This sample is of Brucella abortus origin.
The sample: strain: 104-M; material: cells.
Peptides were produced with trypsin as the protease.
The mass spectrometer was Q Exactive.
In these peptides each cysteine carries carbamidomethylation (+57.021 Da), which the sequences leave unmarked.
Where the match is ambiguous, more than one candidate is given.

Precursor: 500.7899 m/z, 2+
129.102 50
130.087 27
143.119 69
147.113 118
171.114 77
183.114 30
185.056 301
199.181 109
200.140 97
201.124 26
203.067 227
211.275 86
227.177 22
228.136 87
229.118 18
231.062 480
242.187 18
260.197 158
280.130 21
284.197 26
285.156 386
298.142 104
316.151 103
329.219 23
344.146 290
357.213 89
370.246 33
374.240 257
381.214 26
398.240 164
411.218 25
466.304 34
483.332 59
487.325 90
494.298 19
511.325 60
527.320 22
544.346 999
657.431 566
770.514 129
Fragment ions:
ion	m/z
y1 +K	147.113
y2 +L	260.197
y3 +N	374.240
y4 +I	487.325
y5 +G	544.346
y6 +L	657.431
y6(2+)	329.219
y7 +L	770.514
b2 +DD	231.062
b3 +L	344.146
y1-H2O	129.102
y1-NH3	130.087
y2-H2O	242.187
y3-NH3	357.213
y5-NH3	527.320
a2	203.067
a3	316.151
internal LG-CO	143.119
internal LG	171.114
internal LL-CO	199.181
internal IN-CO	200.140
internal DL-CO	201.124
internal LL	227.177
internal IN	228.136
internal DL	229.118
internal LLG	284.197
internal GIN	285.156
internal LGIN	398.240
Peptide: DDLLGINLK (99%)
Formula: C44H77N11O15
Calculated mass: 999.5601 Da
Precursor error: +5.2 ppm
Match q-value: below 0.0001
Protein: Malate dehydrogenase (mdh, Q57AX1)
Protein positions: 90-98
Order taken from the database: none